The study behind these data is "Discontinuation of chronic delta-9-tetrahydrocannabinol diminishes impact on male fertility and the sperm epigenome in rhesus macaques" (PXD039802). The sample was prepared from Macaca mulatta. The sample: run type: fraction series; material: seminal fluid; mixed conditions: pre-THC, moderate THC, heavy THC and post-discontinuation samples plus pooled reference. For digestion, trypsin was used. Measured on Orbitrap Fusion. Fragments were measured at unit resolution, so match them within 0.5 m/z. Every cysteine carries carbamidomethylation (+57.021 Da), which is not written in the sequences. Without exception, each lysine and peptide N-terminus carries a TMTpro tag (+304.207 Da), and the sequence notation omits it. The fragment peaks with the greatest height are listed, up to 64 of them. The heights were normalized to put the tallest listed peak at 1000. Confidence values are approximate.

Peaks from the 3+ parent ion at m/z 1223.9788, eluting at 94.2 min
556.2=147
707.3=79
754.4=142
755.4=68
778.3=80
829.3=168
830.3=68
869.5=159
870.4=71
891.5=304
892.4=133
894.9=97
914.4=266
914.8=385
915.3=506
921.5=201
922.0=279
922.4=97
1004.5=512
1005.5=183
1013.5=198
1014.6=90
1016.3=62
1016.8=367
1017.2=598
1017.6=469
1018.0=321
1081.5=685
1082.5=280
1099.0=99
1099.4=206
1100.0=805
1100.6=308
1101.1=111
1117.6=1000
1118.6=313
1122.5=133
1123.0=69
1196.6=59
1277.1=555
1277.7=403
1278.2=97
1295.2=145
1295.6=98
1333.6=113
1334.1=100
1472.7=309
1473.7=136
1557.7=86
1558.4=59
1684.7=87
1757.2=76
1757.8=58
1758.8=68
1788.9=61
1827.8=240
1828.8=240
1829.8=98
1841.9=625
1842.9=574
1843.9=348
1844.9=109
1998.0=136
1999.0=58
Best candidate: SGEEALIIPPDAVAVDCKDPDDVVPVGQR, strong
PTMs: only the fixed ones
Monoisotopic mass: 3668.9217 Da
Error: -1.9 ppm
Share of listed intensity explained: 36%
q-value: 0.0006
Species: Macaca mulatta
Residues the ladder does not order: S1-E4, P9-D11, A12-D16, C17-D19, P20-D21, P25-G27, Q28-R29
Fragment annotation:
556.2=147 (y5)
707.3=79 (b4)
754.4=142 (y7)
755.4=68 (y7 13C)
778.3=80 (b5)
829.3=168 (?)
830.3=68 (?)
869.5=159 (y8)
870.4=71 (y8 13C)
891.5=304 (b6)
892.4=133 (b6 13C)
894.9=97 (y13²⁺)
914.4=266 (?)
914.8=385 (?)
915.3=506 (?)
921.5=201 (?)
922.0=279 (?)
922.4=97 (?)
1004.5=512 (b7)
1005.5=183 (b7 13C)
1013.5=198 (?)
1014.6=90 (?)
1016.3=62 (?)
1016.8=367 (?)
1017.2=598 (?)
1017.6=469 (?)
1018.0=321 (?)
1081.5=685 (y10)
1082.5=280 (y10 13C)
1099.0=99 (?)
1099.4=206 (?)
1100.0=805 (?)
1100.6=308 (?)
1101.1=111 (?)
1117.6=1000 (b8)
1118.6=313 (b8 13C)
1122.5=133 (y18²⁺)
1123.0=69 (?)
1196.6=59 (?)
1277.1=555 (y21²⁺)
1277.7=403 (?)
1278.2=97 (?)
1295.2=145 (b19²⁺)
1295.6=98 (?)
1333.6=113 (y22²⁺)
1334.1=100 (?)
1472.7=309 (?)
1473.7=136 (?)
1557.7=86 (b24²⁺)
1558.4=59 (?)
1684.7=87 (b27²⁺)
1757.2=76 (?)
1757.8=58 (?)
1758.8=68 (?)
1788.9=61 (y13)
1827.8=240 (?)
1828.8=240 (?)
1829.8=98 (?)
1841.9=625 (?)
1842.9=574 (?)
1843.9=348 (?)
1844.9=109 (?)
1998.0=136 (?)
1999.0=58 (?)